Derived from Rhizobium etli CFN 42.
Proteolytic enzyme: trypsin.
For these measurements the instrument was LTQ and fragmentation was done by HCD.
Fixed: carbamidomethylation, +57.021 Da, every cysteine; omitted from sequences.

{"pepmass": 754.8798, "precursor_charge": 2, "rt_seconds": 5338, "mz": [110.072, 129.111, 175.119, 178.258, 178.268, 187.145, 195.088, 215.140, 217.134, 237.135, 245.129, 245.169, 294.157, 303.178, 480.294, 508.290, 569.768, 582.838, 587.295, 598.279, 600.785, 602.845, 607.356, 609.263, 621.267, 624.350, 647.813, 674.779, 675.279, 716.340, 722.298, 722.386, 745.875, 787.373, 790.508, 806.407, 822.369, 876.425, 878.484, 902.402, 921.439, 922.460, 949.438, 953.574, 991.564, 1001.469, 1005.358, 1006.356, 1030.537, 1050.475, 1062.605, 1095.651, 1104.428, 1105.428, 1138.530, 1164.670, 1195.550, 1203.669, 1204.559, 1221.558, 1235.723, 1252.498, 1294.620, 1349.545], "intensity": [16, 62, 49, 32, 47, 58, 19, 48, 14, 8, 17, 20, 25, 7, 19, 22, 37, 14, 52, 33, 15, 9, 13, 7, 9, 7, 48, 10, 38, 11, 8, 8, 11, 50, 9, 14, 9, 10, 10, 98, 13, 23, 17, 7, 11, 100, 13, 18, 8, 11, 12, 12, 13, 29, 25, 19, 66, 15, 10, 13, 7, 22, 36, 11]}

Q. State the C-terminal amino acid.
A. R = arginine.

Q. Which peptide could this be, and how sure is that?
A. TIVGHVDAEPWER
Match confidence: 0.99

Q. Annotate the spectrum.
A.
1001.469	y8
902.402	y7
1195.550	y10
187.145	a2
587.295	y4
787.373	y6
175.119	y1
215.140	b2
647.813	y11++
569.768	y9++
1294.620	y11
598.279	y10++
1138.530	y9
294.157	int. VGH
922.460	b9
508.290	b5
195.088	int. GH
480.294	a5
110.072	immonium H
607.356	b6
716.340	y5
745.875	parent-H2O++
722.386	b7
237.135	int. HV

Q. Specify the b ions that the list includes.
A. b2, b5, b6, b7 and b9.

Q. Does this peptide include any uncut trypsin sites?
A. No site was missed.

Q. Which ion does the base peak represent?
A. For m/z 1001.469, the assignment is y8: the last 8 residues (VDAEPWER), charge 1+.